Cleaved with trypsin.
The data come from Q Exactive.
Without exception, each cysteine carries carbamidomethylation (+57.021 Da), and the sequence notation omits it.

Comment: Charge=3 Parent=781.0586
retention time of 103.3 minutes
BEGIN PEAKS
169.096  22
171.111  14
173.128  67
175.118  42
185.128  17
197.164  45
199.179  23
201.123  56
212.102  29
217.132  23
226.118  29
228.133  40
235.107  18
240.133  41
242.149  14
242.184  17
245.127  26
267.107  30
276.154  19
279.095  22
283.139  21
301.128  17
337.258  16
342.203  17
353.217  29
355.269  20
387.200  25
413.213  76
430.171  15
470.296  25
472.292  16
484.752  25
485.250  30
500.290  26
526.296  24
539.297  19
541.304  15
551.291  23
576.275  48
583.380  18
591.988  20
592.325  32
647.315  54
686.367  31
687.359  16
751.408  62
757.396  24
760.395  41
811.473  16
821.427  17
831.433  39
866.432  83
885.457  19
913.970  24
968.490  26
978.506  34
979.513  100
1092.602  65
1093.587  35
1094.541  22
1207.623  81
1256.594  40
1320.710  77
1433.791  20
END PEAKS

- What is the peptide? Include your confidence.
  FPAALWAQTVYDFALAYHEK
Estimated probability: 99%

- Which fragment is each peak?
  217.132: a2; 240.133: PAA internal; 245.127: b2; 276.154: y2; 353.217: PAAL internal; 387.200: b4; 413.213: y3; 430.171: YHE internal; 472.292: a5; 485.250: LAYH internal; 500.290: b5; 539.297: PAALW internal; 576.275: y4; 647.315: y5; 686.367: b6; 757.396: b7; 760.395: y6; 831.433: y7; 885.457: b8; 968.490: b9-H2O; 978.506: y8; 1256.594: y10

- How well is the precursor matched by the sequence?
  m/z calculated: 781.0599. Resulting error: -1.7 ppm.

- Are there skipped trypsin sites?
  No site was missed.